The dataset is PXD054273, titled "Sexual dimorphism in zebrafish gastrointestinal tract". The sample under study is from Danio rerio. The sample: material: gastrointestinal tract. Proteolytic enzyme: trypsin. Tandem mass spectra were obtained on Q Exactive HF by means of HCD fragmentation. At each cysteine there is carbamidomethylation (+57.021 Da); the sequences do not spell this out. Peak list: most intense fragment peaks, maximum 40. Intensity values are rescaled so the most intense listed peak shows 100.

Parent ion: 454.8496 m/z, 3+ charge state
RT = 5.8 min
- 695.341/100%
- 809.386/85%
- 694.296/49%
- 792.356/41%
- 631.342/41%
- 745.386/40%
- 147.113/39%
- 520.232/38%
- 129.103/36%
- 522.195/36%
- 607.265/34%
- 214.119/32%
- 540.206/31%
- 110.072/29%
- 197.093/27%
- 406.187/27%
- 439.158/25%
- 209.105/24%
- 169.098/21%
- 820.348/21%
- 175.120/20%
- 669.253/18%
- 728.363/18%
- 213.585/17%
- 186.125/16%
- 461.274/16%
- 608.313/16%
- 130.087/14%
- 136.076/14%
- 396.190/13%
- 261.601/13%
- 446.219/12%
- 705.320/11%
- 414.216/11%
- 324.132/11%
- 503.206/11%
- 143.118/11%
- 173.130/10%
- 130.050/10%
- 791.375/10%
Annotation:
* 110.072 = Imm-H
* 175.120 = y1
* 209.105 = b2
* 261.601 = b5-18^2
* 324.132 = b3
* 406.187 = y3
* 439.158 = b4
* 503.206 = y4-17
* 520.232 = y4
* 522.195 = b5-18
* 540.206 = b5
* 607.265 = y5
* 669.253 = b6
* 694.296 = y6
First choice: HADDTESSNACR (almost certain)
PTMs: only the fixed ones | Calculated monoisotopic mass: 1361.5266 Da | Precursor error: +0.3 ppm | Explained intensity: 35% | Backbone bonds with an ion: 9 of 11 | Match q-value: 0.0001 | Organism: Danio rerio | Observed mass: 1361.527 Da | Order not shown by the fragments: H1-A2, A10-C11